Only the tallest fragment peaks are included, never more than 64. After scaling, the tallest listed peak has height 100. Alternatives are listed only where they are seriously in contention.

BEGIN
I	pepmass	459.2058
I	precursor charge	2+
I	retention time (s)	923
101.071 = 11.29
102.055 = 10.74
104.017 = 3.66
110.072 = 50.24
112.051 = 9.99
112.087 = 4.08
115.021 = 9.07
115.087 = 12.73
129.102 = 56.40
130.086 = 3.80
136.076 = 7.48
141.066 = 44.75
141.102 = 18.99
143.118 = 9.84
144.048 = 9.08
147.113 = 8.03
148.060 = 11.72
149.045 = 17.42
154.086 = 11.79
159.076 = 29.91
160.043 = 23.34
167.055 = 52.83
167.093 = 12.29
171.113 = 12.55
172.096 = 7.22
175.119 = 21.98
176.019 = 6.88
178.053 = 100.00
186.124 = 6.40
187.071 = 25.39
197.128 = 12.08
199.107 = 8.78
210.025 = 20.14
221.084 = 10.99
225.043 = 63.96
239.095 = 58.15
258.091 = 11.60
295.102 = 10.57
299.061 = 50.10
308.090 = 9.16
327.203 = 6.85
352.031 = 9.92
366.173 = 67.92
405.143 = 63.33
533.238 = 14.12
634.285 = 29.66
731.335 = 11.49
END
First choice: ADPTKPC[Carbamidomethyl]E
Confidence: high, 99%
Modified residues: carbamidomethylation on C7; Chemical formula: C37H60N10O15S; Precursor error: +1.1 ppm; Intensity explained: 26%; Cleavages seen: 6 of 7; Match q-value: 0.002; Source protein: Uncharacterized protein (BOX15_Mlig017599g2, A0A267DTD1); Organism: Macrostomum lignano; Neutral mass: 916.397 Da
Fragment annotation:
ion	m/z
y6(2+)	366.173
y3	405.143
a2	159.076
y5	634.285
b2	187.071
y4	533.238
y1	148.060
y6	731.335
imm E	102.055
y2	308.090
PTK internal	327.203

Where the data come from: The sample was sourced from Macrostomum lignano. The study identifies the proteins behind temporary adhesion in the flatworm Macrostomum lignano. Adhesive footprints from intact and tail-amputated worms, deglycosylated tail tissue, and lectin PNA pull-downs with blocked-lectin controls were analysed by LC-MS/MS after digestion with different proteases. Conditions of this sample: strain: DV1; material: adhesive footprints. The digestion used trypsin. Acquired on Q Exactive with HCD.